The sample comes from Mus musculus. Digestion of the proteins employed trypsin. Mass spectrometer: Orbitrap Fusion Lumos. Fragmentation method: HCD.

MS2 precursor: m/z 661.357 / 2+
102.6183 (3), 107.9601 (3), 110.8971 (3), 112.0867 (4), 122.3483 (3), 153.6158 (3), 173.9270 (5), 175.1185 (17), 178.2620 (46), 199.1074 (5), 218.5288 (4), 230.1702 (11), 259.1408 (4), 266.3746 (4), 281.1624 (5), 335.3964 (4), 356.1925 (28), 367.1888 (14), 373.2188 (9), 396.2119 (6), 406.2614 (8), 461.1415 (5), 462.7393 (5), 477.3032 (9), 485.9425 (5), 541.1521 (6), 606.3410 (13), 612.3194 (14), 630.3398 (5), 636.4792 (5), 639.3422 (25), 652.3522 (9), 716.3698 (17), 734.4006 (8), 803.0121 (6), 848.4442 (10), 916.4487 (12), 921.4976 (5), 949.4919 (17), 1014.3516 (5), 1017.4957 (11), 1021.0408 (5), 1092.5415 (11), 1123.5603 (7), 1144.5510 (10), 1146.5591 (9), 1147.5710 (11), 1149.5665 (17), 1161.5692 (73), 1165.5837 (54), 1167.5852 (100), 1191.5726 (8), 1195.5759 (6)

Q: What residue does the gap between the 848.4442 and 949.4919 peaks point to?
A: Measured gap 101.0477 versus residue mass 101.0477: a match to threonine (T).

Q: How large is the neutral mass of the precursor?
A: Subtract 1.00728 from the m/z and multiply the result by 2: 1320.699 Da.

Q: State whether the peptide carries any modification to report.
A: Yes, record a TMTpro tag on the N-terminus.

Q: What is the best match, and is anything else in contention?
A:
* [+304.2071]-TAEQGGTPTR	99%

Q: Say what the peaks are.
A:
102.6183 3 ?
107.9601 3 ?
110.8971 3 ?
112.0867 4 imm R-NH3
122.3483 3 ?
153.6158 3 ?
173.9270 5 ?
175.1185 17 y1+
178.2620 46 ?
199.1074 5 ?
218.5288 4 ?
230.1702 11 ?
259.1408 4 y2-NH3+
266.3746 4 ?
281.1624 5 ?
335.3964 4 ?
356.1925 28 y3-NH3+
367.1888 14 ?
373.2188 9 y3+
396.2119 6 ?
406.2614 8 b1+
461.1415 5 ?
462.7393 5 ?
477.3032 9 b2+
485.9425 5 ?
541.1521 6 ?
606.3410 13 b3+
612.3194 14 ?
630.3398 5 ?
636.4792 5 ?
639.3422 25 ?
652.3522 9 parent-H2O++
716.3698 17 y7+
734.4006 8 b4+
803.0121 6 ?
848.4442 10 b6+
916.4487 12 y9+
921.4976 5 a7+
949.4919 17 b7+
1014.3516 5 ?
1017.4957 11 ?
1021.0408 5 ?
1092.5415 11 ?
1123.5603 7 ?
1144.5510 10 ?
1146.5591 9 ?
1147.5710 11 ?
1149.5665 17 ?
1161.5692 73 ?
1165.5837 54 ?
1167.5852 100 ?
1191.5726 8 ?
1195.5759 6 ?

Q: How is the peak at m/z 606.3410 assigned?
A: At m/z 606.3410: b3+, corresponding to the first 3 residues (TAE), charge 1+.